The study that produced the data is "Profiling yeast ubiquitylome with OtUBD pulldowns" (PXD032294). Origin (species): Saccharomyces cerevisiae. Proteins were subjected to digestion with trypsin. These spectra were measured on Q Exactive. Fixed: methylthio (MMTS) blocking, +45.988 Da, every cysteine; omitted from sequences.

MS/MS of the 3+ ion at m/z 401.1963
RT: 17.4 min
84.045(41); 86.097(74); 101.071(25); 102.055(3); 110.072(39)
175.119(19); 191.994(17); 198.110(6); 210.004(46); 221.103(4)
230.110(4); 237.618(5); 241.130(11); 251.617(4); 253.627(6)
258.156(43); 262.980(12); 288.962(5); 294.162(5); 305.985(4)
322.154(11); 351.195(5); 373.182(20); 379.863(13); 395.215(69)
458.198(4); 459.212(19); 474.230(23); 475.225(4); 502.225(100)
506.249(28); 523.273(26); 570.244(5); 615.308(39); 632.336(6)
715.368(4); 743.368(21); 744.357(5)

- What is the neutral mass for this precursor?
  The value is 1200.567 Da, the product of (m/z − 1.00728) and 3.

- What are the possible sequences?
  1. TRDEIQHM(ox)R 0.99

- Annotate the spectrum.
  - y1, 175.119
- y2, 322.154
- y3, 459.212
- y3++, 230.110
- b2, 258.156
- b3, 373.182
- b4, 502.225
- b4++, 251.617
- b5, 615.308
- b6, 743.368
- y3-CH4SO, 395.215
- y3-CH4SO++, 198.110
- y4-CH4SO, 523.273
- y4-NH3, 570.244
- b2-NH3, 241.130
- a4, 474.230
- a6, 715.368
- p-CH4SO+++, 379.863
- E-H2O immonium, 84.045
- L/I immonium, 86.097
- Q immonium, 101.071
- E immonium, 102.055
- H immonium, 110.072